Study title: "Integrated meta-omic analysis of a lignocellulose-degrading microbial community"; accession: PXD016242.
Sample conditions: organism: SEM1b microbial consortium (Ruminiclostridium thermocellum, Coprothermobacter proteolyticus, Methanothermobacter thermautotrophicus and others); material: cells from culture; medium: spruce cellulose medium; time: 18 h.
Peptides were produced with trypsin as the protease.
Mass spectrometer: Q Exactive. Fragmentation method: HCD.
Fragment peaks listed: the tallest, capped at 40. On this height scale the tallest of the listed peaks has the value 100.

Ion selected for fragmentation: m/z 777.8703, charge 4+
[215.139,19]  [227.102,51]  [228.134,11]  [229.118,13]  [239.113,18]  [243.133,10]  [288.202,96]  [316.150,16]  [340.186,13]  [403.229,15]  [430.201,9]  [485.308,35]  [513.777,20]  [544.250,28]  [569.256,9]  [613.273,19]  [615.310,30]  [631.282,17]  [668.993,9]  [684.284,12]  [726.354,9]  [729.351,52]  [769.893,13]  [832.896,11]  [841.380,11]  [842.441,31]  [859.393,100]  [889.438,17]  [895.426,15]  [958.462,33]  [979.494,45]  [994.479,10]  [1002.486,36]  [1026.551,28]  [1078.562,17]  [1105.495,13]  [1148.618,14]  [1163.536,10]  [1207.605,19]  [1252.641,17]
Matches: {"HTSFASLDVM[+15.9949]PELNDDIEVHINPDDLR": "99%"}
PTMs: oxidation on M10 | Theoretical neutral mass: 3107.4506 Da | Precursor error: +0.5 ppm | Cleavages seen: 16 of 26 | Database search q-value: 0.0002 | Measured neutral mass: 3107.452 Da | Residues whose order the peaks leave open: H1-T2, S3-A5, L7-D8, P11-E12, N14-I17, P23-D24, L26-R27
Labelled peaks:
y2	288.202
y3	403.229
y5	615.310
y6	729.351
y7	842.441
y8	979.494
y9	1078.562
y10	1207.605
y14++	832.896
y15++	889.438
y17++	1002.486
b2	239.113
b5	544.250
b6	631.282
b8	859.393
b8++	430.201
b9	958.462
b10	1105.495
b6-H2O	613.273
b7-H2O	726.354
b8-H2O	841.380
int(EL-CO)	215.139
int(PE)	227.102
int(LN)	228.134
int(LD)	229.118
int(EL)	243.133
int(SLD)	316.150
int(PEL)	340.186
int(PELND)	569.256
int(PELNDD)	684.284